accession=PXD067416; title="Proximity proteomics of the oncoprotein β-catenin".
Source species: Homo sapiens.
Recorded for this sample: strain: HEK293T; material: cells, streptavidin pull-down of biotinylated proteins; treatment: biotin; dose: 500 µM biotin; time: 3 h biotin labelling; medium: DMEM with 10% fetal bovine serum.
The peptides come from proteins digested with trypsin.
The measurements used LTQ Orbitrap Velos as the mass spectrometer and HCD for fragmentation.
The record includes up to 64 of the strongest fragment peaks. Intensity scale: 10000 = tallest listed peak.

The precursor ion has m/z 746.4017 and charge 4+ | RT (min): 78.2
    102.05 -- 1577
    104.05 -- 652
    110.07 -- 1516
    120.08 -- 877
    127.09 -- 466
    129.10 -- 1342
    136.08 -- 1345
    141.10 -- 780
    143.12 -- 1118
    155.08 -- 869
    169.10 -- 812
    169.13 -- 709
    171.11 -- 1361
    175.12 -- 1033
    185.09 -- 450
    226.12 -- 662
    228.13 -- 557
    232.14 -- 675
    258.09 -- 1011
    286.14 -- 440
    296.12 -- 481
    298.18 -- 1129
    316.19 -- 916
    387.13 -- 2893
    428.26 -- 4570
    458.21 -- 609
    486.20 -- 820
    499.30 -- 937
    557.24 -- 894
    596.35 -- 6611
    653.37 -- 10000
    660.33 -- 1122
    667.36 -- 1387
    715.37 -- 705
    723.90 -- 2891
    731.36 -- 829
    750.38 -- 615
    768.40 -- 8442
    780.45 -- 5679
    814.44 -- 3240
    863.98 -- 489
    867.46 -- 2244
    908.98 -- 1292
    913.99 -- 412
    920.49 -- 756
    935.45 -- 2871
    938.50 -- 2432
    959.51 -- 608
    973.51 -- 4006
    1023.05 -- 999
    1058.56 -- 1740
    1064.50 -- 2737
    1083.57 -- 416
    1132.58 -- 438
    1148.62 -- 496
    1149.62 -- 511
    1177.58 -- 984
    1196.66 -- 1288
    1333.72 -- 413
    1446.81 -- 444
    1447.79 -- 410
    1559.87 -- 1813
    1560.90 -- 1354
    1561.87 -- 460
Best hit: SATLRDAVPATLHLLPC(+57.02)EVAVDGPAPVGR (0.99)
PTMs: carbamidomethylation on C17 | Calculated monoisotopic mass: 2981.5757 Da | Mass error: +0.7 ppm | Explained intensity: 78% | Protein's organism: Homo sapiens | Residues the ladder does not order: S1-A7, P9-T11, P16-C17, P26-V27
Ion assignments: [(175.12, "y(1)"), (232.14, "y(2)"), (428.26, "y(4)"), (499.30, "y(5)"), (596.35, "y(6)"), (653.37, "y(7)"), (768.40, "y(8)"), (867.46, "y(9)"), (938.50, "y(10)"), (715.37, "b(7)"), (814.44, "b(8)"), (1083.57, "b(11)"), (1196.66, "b(12)"), (1333.72, "b(13)"), (667.36, "b(13)++"), (1446.81, "b(14)"), (723.90, "b(14)++"), (1559.87, "b(15)"), (780.45, "b(15)++"), (908.98, "b(17)++"), (973.51, "b(18)++"), (1023.05, "b(19)++"), (1058.56, "b(20)++"), (750.38, "y(8)-H2O"), (920.49, "y(10)-H2O"), (127.09, "GP-CO internal"), (141.10, "PA-CO internal"), (143.12, "AV-CO internal"), (155.08, "GP internal"), (169.10, "PA internal"), (171.11, "AV internal"), (226.12, "GPA internal"), (258.09, "PC(+57.02) internal"), (286.14, "DAV internal"), (387.13, "PC(+57.02)E internal"), (486.20, "PC(+57.02)EV internal"), (557.24, "PC(+57.02)EVA internal"), (102.05, "E immonium"), (110.07, "H immonium")]